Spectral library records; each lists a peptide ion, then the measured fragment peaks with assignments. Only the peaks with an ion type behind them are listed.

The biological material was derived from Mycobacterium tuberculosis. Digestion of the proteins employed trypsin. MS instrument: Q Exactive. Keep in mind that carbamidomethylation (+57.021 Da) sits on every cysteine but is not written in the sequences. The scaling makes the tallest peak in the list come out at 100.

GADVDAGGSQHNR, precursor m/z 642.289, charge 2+
129.066|50 (b2);
244.094|100 (b3);
426.218|25 (y3);
755.348|31 (y7);
826.388|55 (y8);
941.414|37 (y9)
Est. probability: 0.99

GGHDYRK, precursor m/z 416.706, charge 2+
224.113|29 (a3);
234.099|28 (b3-H2O);
252.111|43 (b3);
303.213|25 (y2);
435.201|23 (DYR internal);
466.275|67 (y3);
581.304|100 (y4)
Est. probability: 0.95

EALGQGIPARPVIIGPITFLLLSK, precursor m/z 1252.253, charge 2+
129.103|34 (y1-H2O);
130.088|14 (y1-NH3);
147.113|26 (y1);
155.082|12 (GP internal);
186.087|12 (GQ internal);
201.086|23 (b2);
216.135|16 (y2-H2O);
227.177|16 (II internal);
234.144|100 (y2);
294.180|25 (PIT-H2O internal);
299.173|20 (LGQ internal);
312.193|15 (PIT internal);
347.230|94 (y3);
369.215|17 (GPIT internal);
371.196|14 (b4);
460.311|64 (y4);
481.240|16 (b5-H2O);
499.252|13 (b5);
538.256|28 (b6-H2O);
556.273|31 (b6);
573.395|23 (y5);
651.350|28 (b7-H2O);
669.363|52 (b7);
821.514|20 (y7);
883.513|20 (b18-H2O²⁺);
892.518|12 (b18²⁺);
957.049|19 (b19-H2O²⁺);
957.564|26 (b19-NH3²⁺);
1014.641|17 (y9-NH3);
1022.598|12 (b20²⁺);
1088.690|13 (y10);
1189.654|15 (b12);
1243.248|16 (prec-H2O²⁺);
1243.766|22 (prec-NH3²⁺);
1302.763|39 (b13);
1387.839|17 (a14);
1415.831|74 (b14);
1472.851|35 (b15);
1682.977|18 (b17)
Est. probability: 0.99